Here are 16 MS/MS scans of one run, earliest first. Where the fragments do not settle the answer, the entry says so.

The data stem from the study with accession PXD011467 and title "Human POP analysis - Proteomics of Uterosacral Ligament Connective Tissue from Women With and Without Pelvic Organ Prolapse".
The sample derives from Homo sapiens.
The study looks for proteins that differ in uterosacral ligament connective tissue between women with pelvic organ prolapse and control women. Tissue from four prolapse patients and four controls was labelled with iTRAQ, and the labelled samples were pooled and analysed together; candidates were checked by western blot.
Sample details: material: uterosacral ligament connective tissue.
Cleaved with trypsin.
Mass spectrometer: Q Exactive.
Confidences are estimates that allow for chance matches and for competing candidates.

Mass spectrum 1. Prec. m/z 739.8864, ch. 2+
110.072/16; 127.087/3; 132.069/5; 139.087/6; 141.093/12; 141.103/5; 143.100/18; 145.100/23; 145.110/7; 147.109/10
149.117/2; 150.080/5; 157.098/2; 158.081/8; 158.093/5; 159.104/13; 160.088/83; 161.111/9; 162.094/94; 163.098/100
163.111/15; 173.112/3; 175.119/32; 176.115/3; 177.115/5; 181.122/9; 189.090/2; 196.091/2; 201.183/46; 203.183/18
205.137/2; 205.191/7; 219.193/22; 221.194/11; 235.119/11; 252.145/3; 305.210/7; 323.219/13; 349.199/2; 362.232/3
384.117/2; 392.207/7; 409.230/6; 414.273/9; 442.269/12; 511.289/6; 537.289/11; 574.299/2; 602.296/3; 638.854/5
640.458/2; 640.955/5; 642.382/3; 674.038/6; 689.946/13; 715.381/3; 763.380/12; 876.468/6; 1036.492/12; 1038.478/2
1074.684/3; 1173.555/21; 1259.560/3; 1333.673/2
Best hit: (itraq8)-HC(cam)LPEGAPHR as its M+1 isotope
Confidence: very strong, 99%
Close rivals: none found
Mods: an iTRAQ 8-plex tag on the N-terminus and carbamidomethylation on C2
Intensity explained: 18%
Backbone bonds with an ion: 6 of 9
Residues whose order the peaks leave open: P4-E5, G6-A7, P8-H9
Fragment annotation: 110.072 = imm. H, 158.093 = y1-NH3, 175.119 = y1, 305.210 = whole tag, 392.207 = y3-NH3, 409.230 = y3, 414.273 = a1, 442.269 = b1, 537.289 = y5, 574.299 = a2, 602.296 = b2, 715.381 = b3, 763.380 = y7, 876.468 = y8, 1036.492 = y9

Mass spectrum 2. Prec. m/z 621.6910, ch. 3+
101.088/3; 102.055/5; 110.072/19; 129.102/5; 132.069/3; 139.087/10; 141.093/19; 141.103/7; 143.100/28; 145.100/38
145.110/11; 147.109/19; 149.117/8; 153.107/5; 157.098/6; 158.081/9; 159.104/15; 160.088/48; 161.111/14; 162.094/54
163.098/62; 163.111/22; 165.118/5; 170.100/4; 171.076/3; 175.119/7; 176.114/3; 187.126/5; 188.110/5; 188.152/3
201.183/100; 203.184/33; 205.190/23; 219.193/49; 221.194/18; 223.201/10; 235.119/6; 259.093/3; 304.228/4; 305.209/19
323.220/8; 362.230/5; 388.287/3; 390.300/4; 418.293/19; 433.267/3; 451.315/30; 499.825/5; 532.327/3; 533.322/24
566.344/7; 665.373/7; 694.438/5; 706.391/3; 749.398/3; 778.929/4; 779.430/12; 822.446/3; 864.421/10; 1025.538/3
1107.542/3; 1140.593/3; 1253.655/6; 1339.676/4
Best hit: (itraq8)-LDSEDK(itraq8)DK(itraq8) as its M+1 isotope
Confidence: strong, 90%
Close rivals: none found
Mods: an iTRAQ 8-plex tag on the N-terminus, an iTRAQ 8-plex tag on K6 and an iTRAQ 8-plex tag on K8
Intensity explained: 15%
Backbone bonds with an ion: 6 of 7
Residues whose order the peaks leave open: S3-E4
Fragment annotation: 102.055 = imm. E, 305.209 = whole tag, 390.300 = a1, 418.293 = b1, 451.315 = y1, 499.825 = y3(2+), 533.322 = b2, 566.344 = y2, 665.373 = y6(2+), 749.398 = b4, 864.421 = b5

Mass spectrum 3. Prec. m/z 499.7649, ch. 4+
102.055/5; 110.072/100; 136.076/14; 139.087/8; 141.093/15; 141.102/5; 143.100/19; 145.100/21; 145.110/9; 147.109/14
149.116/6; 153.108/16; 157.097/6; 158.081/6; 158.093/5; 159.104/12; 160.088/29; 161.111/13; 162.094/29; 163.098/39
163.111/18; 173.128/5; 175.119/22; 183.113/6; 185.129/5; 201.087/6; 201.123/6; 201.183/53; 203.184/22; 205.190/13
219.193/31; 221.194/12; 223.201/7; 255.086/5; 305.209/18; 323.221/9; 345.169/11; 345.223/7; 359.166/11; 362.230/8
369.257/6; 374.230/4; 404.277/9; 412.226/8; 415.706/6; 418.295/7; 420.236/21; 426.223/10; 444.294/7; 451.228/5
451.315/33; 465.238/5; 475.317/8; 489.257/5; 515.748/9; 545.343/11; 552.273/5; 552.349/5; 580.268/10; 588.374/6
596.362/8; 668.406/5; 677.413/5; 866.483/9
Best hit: (itraq8)-DC(cam)HLAQ(deam)VPSHTVVAR as its M+1 isotope
Confidence: strong, 85%
Close rivals: (itraq8)-DC(cam)HLAQVPSHTVVAR as its M+2 isotope (very weak, 5%)
The extra dalton could be deamidation or an isotope peak.
Mods: an iTRAQ 8-plex tag on the N-terminus, carbamidomethylation on C2 and deamidation on Q6
Intensity explained: 27%
Backbone bonds with an ion: 11 of 14
Residues whose order the peaks leave open: P8-H10, V13-A14
Fragment annotation (best match): 110.072 = imm. H, 158.093 = y1-NH3, 175.119 = y1, 345.223 = y3, 359.166 = b3(2+), 415.706 = b4(2+), 420.236 = b1, 444.294 = y4, 451.228 = b5(2+), 515.748 = b6(2+), 545.343 = y5, 552.273 = a2, 580.268 = b2, 866.483 = y8

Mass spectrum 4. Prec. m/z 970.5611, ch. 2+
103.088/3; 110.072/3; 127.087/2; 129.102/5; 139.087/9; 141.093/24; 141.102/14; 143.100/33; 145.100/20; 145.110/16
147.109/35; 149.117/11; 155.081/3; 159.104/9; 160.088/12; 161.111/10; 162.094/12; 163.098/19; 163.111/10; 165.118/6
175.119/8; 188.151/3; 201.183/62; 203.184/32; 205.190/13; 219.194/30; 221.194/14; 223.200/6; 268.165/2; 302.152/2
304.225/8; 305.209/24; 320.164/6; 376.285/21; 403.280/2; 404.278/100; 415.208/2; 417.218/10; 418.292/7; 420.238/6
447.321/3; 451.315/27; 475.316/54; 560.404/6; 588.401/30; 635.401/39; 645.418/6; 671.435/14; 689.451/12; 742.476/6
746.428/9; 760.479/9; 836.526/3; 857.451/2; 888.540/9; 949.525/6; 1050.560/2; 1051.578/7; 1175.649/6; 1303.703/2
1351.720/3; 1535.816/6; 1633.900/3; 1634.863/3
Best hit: (itraq8)-VALTAQTGEQPSK(itraq8) as its M+2 isotope
Confidence: very strong, 99%
Close rivals: none found
Mods: an iTRAQ 8-plex tag on the N-terminus and an iTRAQ 8-plex tag on K13
Intensity explained: 43%
Backbone bonds with an ion: 10 of 12
Residues whose order the peaks leave open: G8-E9, P11-S12
Fragment annotation: 305.209 = whole tag, 376.285 = a1, 404.278 = b1, 447.321 = a2, 451.315 = y1, 475.316 = b2, 560.404 = a3, 588.401 = b3, 635.401 = y3, 671.435 = b4-H2O, 689.451 = b4, 742.476 = b5-H2O, 746.428 = y4-NH3, 760.479 = b5, 888.540 = b6, 949.525 = y6, 1050.560 = y7, 1175.649 = b9, 1303.703 = b10

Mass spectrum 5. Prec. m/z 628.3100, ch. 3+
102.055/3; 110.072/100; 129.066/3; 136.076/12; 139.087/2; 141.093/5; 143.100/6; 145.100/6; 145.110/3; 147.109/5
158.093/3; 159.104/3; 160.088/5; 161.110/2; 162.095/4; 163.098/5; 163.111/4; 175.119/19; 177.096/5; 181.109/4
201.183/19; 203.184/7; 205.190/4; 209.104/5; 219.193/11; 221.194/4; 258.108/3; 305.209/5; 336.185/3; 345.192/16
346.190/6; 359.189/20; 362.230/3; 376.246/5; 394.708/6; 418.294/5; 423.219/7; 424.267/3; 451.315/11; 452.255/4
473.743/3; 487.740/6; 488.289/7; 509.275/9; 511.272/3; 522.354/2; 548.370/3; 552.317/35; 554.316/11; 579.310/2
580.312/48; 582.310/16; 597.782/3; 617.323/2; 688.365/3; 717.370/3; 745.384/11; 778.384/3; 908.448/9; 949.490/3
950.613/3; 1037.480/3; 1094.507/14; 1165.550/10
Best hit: not identified

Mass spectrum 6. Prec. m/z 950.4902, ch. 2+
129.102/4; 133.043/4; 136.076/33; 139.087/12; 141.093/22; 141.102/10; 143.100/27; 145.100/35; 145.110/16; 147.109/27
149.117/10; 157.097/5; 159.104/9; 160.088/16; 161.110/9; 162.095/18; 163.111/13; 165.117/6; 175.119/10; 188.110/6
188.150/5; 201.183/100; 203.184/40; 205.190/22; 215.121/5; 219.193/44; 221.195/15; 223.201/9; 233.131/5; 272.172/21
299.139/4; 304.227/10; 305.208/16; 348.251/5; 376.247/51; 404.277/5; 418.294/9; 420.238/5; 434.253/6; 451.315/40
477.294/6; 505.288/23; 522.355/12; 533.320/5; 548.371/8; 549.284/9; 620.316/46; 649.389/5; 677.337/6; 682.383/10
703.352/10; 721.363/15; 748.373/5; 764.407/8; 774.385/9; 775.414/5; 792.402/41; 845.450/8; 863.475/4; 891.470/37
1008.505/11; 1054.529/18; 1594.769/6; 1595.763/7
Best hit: (itraq8)-AEDTAVYYC(cam)AK(itraq8) as its M+1 isotope
Confidence: very strong, 99%
Close rivals: none found
Mods: an iTRAQ 8-plex tag on the N-terminus, carbamidomethylation on C9 and an iTRAQ 8-plex tag on K11
Intensity explained: 38%
Backbone bonds with an ion: 10 of 10
Residues whose order the peaks leave open: none
Fragment annotation: 133.043 = imm. C(cam), 136.076 = imm. Y, 348.251 = a1, 376.247 = b1, 451.315 = y1, 477.294 = a2, 505.288 = b2, 522.355 = y2, 620.316 = b3, 682.383 = y3, 703.352 = b4-H2O, 721.363 = b4, 764.407 = a5, 774.385 = b5-H2O, 792.402 = b5, 845.450 = y4, 863.475 = a6, 891.470 = b6, 1008.505 = y5, 1054.529 = b7

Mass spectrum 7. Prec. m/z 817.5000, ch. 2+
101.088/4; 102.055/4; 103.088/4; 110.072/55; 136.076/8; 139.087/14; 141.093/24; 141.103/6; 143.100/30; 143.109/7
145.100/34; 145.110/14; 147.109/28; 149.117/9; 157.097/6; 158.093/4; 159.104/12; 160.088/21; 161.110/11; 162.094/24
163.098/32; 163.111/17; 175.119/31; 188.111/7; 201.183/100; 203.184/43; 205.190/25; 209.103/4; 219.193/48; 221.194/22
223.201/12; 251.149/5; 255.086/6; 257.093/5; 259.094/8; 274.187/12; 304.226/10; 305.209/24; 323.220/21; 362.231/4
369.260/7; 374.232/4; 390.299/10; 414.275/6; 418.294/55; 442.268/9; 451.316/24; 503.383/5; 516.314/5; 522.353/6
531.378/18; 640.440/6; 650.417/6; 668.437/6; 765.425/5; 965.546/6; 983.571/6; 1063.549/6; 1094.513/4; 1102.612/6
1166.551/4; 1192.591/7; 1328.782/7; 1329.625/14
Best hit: (itraq8)-LLHSLDQAK(itraq8) as its M+1 isotope
Confidence: very strong, 99%
Close rivals: none found
Mods: an iTRAQ 8-plex tag on the N-terminus and an iTRAQ 8-plex tag on K9
Intensity explained: 24%
Backbone bonds with an ion: 6 of 8
Residues whose order the peaks leave open: S4-D6
Fragment annotation: 110.072 = imm. H, 305.209 = whole tag, 390.299 = a1, 418.294 = b1, 451.316 = y1, 503.383 = a2, 522.353 = y2, 531.378 = b2, 640.440 = a3, 650.417 = y3, 668.437 = b3, 965.546 = y6, 983.571 = b6, 1102.612 = y7

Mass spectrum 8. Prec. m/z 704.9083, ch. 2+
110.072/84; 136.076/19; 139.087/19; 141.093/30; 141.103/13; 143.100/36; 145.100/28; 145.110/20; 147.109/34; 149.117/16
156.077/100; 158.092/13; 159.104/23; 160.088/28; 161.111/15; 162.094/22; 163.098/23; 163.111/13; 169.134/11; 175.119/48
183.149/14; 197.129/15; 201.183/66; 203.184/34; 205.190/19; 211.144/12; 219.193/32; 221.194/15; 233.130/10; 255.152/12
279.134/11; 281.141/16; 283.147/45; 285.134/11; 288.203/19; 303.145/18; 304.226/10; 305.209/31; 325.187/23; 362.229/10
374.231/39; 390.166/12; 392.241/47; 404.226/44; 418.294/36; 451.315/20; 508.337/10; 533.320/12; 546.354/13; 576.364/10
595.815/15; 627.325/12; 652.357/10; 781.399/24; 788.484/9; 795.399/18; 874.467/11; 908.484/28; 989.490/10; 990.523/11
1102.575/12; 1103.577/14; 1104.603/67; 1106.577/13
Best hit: (itraq8)-PVIYIDQTR
Confidence: weak, 60%
Close rivals: none found
Fragment annotation: 136.076 = imm. Y, 158.092 = y1-NH3, 175.119 = y1, 404.226 = y3, 795.399 = y6, 908.484 = y7, 990.523 = y8-NH3

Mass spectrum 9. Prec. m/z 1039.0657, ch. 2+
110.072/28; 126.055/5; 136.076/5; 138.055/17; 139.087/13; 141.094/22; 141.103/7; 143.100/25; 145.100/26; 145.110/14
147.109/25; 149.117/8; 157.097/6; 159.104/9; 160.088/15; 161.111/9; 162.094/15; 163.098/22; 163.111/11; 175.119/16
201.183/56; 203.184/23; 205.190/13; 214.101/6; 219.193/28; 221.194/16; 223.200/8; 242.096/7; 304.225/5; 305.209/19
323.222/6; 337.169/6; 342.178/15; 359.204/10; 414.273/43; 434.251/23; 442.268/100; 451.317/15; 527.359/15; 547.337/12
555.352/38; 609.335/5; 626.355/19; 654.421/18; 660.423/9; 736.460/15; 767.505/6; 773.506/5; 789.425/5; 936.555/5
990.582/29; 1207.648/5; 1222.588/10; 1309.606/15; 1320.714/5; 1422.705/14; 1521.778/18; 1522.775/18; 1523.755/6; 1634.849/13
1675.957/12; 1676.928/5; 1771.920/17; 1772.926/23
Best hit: (itraq8)-HIVLSGGSTMYPGLPSR as its M+1 isotope
Confidence: very strong, 99%
Close rivals: none found
Mods: an iTRAQ 8-plex tag on the N-terminus
Intensity explained: 41%
Backbone bonds with an ion: 9 of 16
Residues whose order the peaks leave open: G6-M10, P12-L14, P15-S16
Fragment annotation: 110.072 = imm. H, 136.076 = imm. Y, 175.119 = y1, 305.209 = whole tag, 342.178 = y3-NH3, 359.204 = y3, 414.273 = a1, 442.268 = b1, 527.359 = a2, 555.352 = b2, 609.335 = y6-NH3, 626.355 = y6, 654.421 = b3, 767.505 = b4, 789.425 = y7, 1222.588 = y12, 1309.606 = y13, 1422.705 = y14, 1521.778 = y15, 1522.775 = y15+i, 1634.849 = y16

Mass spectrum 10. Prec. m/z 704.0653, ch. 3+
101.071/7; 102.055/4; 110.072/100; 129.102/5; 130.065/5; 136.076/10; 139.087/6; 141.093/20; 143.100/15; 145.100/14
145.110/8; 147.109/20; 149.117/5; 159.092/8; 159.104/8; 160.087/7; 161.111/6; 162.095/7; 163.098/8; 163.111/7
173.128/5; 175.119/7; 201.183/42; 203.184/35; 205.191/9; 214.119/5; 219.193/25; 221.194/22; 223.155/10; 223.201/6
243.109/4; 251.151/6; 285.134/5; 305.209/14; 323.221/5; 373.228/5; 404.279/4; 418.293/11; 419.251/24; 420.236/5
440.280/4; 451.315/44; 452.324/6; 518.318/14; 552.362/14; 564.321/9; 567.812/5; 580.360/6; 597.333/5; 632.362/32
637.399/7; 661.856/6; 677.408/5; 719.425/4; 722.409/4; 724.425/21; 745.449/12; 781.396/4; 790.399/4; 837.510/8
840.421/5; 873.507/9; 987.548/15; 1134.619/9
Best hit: (itraq8)-NVNIQNFHISWK(itraq8) as its M+2 isotope
Confidence: very strong, 99%
Close rivals: none found
Mods: an iTRAQ 8-plex tag on the N-terminus and an iTRAQ 8-plex tag on K12
Intensity explained: 42%
Backbone bonds with an ion: 11 of 11
Residues whose order the peaks leave open: none
Fragment annotation: 101.071 = imm. Q, 110.072 = imm. H, 159.092 = imm. W, 305.209 = whole tag, 419.251 = b1, 451.315 = y1, 518.318 = b2, 632.362 = b3, 637.399 = y2, 724.425 = y3, 745.449 = b4, 837.510 = y4, 873.507 = b5, 987.548 = b6, 1134.619 = b7

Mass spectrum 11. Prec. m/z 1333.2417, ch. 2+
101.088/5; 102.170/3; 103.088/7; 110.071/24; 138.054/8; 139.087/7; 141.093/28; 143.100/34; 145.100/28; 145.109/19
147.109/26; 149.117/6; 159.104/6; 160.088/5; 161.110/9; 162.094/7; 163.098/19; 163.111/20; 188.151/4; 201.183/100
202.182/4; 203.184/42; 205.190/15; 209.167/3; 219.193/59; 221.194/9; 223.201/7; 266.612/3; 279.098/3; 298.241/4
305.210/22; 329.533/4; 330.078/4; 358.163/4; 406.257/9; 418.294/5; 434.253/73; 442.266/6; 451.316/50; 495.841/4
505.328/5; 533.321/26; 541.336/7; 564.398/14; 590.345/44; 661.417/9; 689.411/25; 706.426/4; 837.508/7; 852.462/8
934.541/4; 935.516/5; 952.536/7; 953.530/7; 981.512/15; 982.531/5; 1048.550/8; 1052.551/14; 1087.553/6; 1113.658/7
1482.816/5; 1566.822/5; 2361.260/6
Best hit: (itraq8)-EVGVYEALK(itraq8)DDSWLK(itraq8) as its M+1 isotope
Confidence: strong, 90%
Close rivals: none found
Mods: an iTRAQ 8-plex tag on the N-terminus, an iTRAQ 8-plex tag on K9 and an iTRAQ 8-plex tag on K15
Intensity explained: 36%
Backbone bonds with an ion: 10 of 14
Residues whose order the peaks leave open: Y5-E6, L8-D10, S12-W13
Fragment annotation: 305.210 = whole tag, 406.257 = a1, 434.253 = b1, 451.316 = y1, 505.328 = a2, 533.321 = b2, 564.398 = y2, 590.345 = b3, 661.417 = a4, 689.411 = b4, 837.508 = y4, 935.516 = y5-NH3, 952.536 = y5, 953.530 = y5+i, 981.512 = b6, 1052.551 = b7

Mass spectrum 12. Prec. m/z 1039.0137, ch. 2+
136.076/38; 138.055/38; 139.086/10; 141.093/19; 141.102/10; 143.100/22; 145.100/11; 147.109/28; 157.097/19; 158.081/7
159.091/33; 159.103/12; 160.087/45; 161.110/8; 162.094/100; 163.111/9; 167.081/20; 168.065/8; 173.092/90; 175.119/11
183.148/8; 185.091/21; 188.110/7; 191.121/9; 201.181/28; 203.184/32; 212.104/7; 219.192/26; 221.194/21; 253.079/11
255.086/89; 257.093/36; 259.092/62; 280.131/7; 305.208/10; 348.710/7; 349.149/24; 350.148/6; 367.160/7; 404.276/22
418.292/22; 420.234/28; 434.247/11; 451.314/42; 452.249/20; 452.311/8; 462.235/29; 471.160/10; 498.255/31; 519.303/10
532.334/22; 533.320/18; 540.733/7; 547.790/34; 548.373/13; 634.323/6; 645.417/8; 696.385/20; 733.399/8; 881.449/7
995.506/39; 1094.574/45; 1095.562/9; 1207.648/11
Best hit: (itraq8)-DLYANNVLSGGTTMYPG
Confidence: moderate, 80%
Close rivals: none found
Fragment annotation: 136.076 = imm. Y, 173.092 = y2, 349.149 = internal YAN, 420.234 = b1, 462.235 = internal LYAN, 533.320 = b2, 696.385 = b3, 995.506 = b6, 1094.574 = b7, 1207.648 = b8

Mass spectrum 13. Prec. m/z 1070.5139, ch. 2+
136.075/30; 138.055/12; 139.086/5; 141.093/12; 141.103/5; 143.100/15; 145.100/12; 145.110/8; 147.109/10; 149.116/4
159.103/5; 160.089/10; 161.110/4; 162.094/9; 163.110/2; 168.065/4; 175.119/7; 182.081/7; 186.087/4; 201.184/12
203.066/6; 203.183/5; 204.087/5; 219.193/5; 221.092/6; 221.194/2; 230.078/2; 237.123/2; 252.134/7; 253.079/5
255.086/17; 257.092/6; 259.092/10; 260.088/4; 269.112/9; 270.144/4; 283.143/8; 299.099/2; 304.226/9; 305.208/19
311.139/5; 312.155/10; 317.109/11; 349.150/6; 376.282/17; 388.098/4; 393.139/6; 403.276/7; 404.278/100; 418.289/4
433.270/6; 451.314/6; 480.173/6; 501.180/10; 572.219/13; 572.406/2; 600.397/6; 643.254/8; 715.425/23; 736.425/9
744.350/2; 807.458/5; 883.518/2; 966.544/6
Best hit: (itraq8)-VPVDPATYGQFYGGDSY
Confidence: moderate, 70%
Close rivals: none found
Fragment annotation: 136.075 = imm. Y, 182.081 = y1, 230.078 = internal GGD, 252.134 = internal PAT-H2O, 260.088 = internal GDS, 269.112 = y2, 270.144 = internal PAT, 312.155 = internal PVD, 317.109 = internal GGDS, 349.150 = internal YGQ, 376.282 = a1, 393.139 = internal YGGD, 404.278 = b1, 480.173 = y5-H2O, 572.406 = a3, 600.397 = b3, 715.425 = b4, 883.518 = b6, 966.544 = b7-H2O

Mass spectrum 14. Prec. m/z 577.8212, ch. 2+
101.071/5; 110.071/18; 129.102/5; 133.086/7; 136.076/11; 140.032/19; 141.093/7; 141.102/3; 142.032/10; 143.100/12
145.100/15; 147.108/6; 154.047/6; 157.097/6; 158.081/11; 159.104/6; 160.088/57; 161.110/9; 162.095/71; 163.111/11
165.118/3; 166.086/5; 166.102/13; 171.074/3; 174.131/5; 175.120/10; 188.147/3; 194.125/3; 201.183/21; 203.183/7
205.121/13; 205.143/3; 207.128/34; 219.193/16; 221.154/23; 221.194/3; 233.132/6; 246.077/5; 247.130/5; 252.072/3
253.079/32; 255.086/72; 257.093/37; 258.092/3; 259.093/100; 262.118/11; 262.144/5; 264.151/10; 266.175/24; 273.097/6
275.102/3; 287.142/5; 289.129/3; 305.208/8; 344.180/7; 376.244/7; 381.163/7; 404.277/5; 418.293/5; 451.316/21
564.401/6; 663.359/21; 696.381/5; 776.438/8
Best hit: (itraq8)-AGTELVNF
Confidence: weak, 40%
Close rivals: none found
Fragment annotation: 166.086 = y1, 262.118 = y2-H2O, 376.244 = b1, 663.359 = b4, 776.438 = b5

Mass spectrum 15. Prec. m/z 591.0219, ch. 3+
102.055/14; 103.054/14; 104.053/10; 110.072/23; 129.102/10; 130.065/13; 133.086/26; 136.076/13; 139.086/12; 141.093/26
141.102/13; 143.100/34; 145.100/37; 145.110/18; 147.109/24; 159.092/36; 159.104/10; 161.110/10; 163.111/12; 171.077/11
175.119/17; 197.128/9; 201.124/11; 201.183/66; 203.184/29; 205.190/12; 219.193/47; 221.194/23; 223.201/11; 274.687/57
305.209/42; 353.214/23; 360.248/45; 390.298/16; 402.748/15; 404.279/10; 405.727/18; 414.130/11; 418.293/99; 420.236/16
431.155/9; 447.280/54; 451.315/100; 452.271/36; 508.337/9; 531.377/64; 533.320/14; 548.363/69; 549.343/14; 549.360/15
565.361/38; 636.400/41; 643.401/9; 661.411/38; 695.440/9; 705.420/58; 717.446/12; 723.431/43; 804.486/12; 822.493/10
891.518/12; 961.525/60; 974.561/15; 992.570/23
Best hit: (itraq8)-IIWEDIFPK(itraq8) as its M+2 isotope
Confidence: very strong, 99%
Close rivals: none found
Mods: an iTRAQ 8-plex tag on the N-terminus and an iTRAQ 8-plex tag on K9
Intensity explained: 34%
Backbone bonds with an ion: 7 of 8
Residues whose order the peaks leave open: E4-D5
Fragment annotation: 102.055 = imm. E, 159.092 = imm. W, 274.687 = y2(2+), 305.209 = whole tag, 390.298 = a1, 418.293 = b1, 431.155 = internal WED, 451.315 = y1, 531.377 = b2, 548.363 = y2, 695.440 = y3, 717.446 = b3, 961.525 = b5

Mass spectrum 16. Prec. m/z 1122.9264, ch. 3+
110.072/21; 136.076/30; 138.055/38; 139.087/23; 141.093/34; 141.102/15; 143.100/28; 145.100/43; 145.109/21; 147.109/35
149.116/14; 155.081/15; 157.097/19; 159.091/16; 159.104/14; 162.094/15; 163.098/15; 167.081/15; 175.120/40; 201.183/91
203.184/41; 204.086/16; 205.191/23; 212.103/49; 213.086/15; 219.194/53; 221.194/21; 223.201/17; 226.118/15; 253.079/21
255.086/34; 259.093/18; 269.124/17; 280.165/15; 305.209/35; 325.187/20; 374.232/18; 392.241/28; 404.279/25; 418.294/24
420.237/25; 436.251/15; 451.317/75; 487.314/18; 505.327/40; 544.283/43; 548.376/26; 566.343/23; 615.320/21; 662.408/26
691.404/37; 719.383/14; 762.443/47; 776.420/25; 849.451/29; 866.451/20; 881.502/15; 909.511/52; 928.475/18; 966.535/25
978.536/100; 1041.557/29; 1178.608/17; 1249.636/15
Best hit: (itraq8)-SIWAFGPDATGPNILVDDTLPSEVDK(itraq8) as its M+1 isotope
Confidence: strong, 90%
Close rivals: none found
Mods: an iTRAQ 8-plex tag on the N-terminus and an iTRAQ 8-plex tag on K26
Intensity explained: 29%
Backbone bonds with an ion: 11 of 25
Residues whose order the peaks leave open: P7-D8, T10-L20, P21-V24
Fragment annotation: 159.091 = imm. W, 269.124 = internal GPN, 325.187 = internal PNI, 392.241 = b1, 451.317 = y1, 487.314 = b2-H2O, 505.327 = b2, 566.343 = y2, 691.404 = b3, 762.443 = b4, 909.511 = b5, 966.535 = b6, 978.536 = y6, 1178.608 = b8, 1249.636 = b9